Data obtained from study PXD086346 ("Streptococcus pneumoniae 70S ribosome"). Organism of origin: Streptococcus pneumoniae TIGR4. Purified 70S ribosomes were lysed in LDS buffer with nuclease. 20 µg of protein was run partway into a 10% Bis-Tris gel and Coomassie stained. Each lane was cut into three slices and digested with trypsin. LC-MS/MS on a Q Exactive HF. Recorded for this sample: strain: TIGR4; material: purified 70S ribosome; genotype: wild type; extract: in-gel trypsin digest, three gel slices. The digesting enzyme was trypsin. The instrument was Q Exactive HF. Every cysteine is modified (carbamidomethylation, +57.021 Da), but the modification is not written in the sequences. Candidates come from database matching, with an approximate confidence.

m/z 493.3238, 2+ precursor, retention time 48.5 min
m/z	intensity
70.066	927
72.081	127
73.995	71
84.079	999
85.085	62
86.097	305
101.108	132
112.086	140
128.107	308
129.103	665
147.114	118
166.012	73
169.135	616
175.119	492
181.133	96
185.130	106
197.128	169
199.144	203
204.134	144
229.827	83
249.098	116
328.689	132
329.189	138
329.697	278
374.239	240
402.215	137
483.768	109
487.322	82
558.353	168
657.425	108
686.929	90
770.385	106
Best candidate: KTVVALGLGK
Chance of being right: 99%
Close rivals: -
Modifications: none; Chemical formula: C45H84N12O12; Precursor error: -0.1 ppm; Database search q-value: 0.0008; From protein: Large ribosomal subunit protein uL30 (rpmD, Q97SU4); Residues: 21-30; Taxon: Streptococcus pneumoniae
Peak assignments:
ion	m/z
y1	147.114
y2	204.134
y4	374.239
y5	487.322
y6	558.353
y7	657.425
y1-18	129.103
a1	101.108
V immonium	72.081
L/I immonium	86.097